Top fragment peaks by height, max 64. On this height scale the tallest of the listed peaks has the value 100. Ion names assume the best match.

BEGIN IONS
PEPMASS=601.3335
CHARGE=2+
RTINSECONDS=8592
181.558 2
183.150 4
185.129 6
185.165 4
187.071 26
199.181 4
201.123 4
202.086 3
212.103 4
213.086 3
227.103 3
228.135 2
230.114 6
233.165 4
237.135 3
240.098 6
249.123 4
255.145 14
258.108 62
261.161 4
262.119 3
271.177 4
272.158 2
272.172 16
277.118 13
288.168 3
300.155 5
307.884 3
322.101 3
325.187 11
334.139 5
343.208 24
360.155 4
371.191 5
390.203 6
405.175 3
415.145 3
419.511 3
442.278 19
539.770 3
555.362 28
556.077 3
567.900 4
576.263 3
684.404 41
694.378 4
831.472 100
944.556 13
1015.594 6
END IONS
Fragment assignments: y2 +PR 272.172, y3 +A 343.208, y4 +V 442.278, y5 +L 555.362, y6 +E 684.404, y7 +F 831.472, y8 +I 944.556, y9 +A 1015.594, b2 +AD 187.071, b3 +A 258.108, b4 +I 371.191, y2-NH3 255.145, b3-H2O 240.098, a3 230.114, int. AI 185.129, int. IF-CO 233.165, int. FE-CO 249.123, int. IF 261.161, int. FE 277.118, int. DAI 300.155, int. IFE 390.203
Sequences that fit:
  ADAIFELVAPR - 99%
Mods: none | Molecular formula: C55H88N14O16 | Monoisotopic mass: 1200.6503 Da | Explained intensity: 80% | Backbone bonds with an ion: 8 of 10 | Precursor neutral mass: 1200.652 Da

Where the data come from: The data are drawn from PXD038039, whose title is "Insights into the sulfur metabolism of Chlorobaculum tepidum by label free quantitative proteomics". Organism of origin: Chlorobaculum tepidum TLS. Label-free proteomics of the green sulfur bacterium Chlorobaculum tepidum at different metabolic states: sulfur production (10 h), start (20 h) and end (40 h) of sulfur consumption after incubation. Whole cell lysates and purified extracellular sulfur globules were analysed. The protease used was trypsin. Peptides were fragmented with HCD.